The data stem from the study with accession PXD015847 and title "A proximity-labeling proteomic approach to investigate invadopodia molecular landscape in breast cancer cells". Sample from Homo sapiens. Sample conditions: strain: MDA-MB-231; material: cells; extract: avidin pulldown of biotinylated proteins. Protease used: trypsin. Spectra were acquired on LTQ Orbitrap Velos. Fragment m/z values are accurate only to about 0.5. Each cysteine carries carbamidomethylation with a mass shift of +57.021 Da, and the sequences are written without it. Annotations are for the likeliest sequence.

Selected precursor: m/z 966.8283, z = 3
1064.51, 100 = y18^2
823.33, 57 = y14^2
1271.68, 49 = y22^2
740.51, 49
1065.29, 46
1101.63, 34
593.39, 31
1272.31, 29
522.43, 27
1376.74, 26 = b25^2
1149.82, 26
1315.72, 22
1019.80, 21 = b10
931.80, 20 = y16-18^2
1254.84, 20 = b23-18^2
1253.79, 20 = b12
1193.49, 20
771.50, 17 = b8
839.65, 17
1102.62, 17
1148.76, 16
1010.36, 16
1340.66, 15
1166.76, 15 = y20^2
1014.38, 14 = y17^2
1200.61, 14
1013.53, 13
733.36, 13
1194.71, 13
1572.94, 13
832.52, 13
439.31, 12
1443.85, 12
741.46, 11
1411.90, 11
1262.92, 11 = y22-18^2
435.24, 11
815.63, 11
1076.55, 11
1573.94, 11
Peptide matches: {"GVSLPLGFTFSFPCQQN[Deamidated]SLDESILLK": 0.25, "GVSLPLGFTFSFPCQQ[Deamidated]NSLDESILLK": 0.10, "GVSLPLGFTFSFPCQ[Deamidated]QNSLDESILLK": 0.10}